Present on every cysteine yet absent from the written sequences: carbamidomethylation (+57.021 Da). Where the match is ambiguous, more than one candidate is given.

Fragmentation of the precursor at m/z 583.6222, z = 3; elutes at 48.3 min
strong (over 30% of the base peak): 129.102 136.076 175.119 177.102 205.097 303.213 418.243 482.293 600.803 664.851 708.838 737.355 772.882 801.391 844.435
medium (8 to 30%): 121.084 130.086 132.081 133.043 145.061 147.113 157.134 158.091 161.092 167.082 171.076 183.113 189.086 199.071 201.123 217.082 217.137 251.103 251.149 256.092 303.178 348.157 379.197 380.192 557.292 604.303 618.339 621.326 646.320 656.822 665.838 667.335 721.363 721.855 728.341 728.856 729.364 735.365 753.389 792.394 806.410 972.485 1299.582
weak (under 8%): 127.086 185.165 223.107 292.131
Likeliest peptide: FGSESYDIYRLDRK
Match confidence: 0.90
Elemental formula: C78H117N21O25 | Theoretical neutral mass: 1747.8529 Da | Precursor error: -4.7 ppm | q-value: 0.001 | Species: Dreissena polymorpha | Observed mass: 1747.845 Da | Residues whose order the peaks leave open: Y6-D7, I8-L11
Labelled peaks: 147.113 is y1+ | 303.213 is y2+ | 418.243 is y3+ | 482.293 is y7++ | 621.326 is y9++ | 664.851 is y10++ | 729.364 is y11++ | 772.882 is y12++ | 801.391 is y13++ | 205.097 is b2+ | 292.131 is b3+ | 129.102 is y1-H2O+ | 130.086 is y1-NH3+ | 792.394 is y13-H2O++ | 177.102 is a2+ | 136.076 is imm(Y)

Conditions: Taxon: Dreissena polymorpha. enzyme=trypsin. Mass spectrometer used: Q Exactive HF.